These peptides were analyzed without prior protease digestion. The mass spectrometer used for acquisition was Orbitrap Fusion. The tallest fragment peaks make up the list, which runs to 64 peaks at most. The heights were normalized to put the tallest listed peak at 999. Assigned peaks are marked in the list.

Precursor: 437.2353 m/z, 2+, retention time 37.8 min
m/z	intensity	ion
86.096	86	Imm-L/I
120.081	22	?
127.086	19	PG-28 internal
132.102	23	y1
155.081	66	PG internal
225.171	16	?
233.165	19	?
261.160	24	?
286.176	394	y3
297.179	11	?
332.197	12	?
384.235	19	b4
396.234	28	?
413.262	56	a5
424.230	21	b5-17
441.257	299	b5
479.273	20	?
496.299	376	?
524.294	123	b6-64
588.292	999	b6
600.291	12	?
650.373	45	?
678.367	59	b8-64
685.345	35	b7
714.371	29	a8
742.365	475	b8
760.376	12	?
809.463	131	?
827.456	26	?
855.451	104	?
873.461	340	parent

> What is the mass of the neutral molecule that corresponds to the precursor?
872.456 Da; that is (m/z − 1.00728) times 2.

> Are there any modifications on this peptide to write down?
Yes. Reportable: oxidation on M6.

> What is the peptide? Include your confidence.
RLGGGM[+15.9949]PGL
Est. probability: 0.99

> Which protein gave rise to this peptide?
26S proteasome non-ATPase regulatory subunit 14 (PSMD14, O00487), residues 6 to 14.

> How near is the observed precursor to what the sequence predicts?
The calculated m/z equals 437.2342; accordingly, the error equals +2.5 ppm.